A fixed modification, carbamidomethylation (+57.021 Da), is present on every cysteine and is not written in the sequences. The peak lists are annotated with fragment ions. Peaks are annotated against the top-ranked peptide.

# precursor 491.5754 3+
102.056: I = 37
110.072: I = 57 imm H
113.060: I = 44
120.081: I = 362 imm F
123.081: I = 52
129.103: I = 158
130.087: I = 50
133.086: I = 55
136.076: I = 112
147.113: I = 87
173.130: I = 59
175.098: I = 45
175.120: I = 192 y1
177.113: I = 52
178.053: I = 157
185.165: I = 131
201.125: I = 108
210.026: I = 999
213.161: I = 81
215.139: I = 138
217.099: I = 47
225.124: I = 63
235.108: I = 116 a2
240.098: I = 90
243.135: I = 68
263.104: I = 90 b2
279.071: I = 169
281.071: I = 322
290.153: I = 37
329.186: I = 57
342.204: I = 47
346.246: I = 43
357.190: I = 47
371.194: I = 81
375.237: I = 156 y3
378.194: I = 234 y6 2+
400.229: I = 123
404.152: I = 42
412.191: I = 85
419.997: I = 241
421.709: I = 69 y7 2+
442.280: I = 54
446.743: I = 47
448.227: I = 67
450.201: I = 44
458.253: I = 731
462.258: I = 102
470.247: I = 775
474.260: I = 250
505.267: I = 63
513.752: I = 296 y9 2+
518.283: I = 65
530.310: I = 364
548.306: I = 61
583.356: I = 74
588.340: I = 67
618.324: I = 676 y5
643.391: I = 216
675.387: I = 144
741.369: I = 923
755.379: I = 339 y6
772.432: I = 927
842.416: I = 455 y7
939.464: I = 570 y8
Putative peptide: FDIASPSHQDSLR (near certain, 99%)
PTMs: none
Calculated monoisotopic mass: 1471.7056 Da
Explained intensity: 29%
Backbone bonds with an ion: 8 of 12
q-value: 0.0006
Observed mass: 1471.704 Da

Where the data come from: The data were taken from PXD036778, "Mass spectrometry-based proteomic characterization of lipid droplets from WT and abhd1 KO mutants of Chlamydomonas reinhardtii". This one is from Chlamydomonas reinhardtii. Conditions of this sample: material: isolated lipid droplets; treatment: nitrogen starvation; genotype: abhd1-2 knockout. Digestion: trypsin. Instrument for these spectra: Q Exactive HF.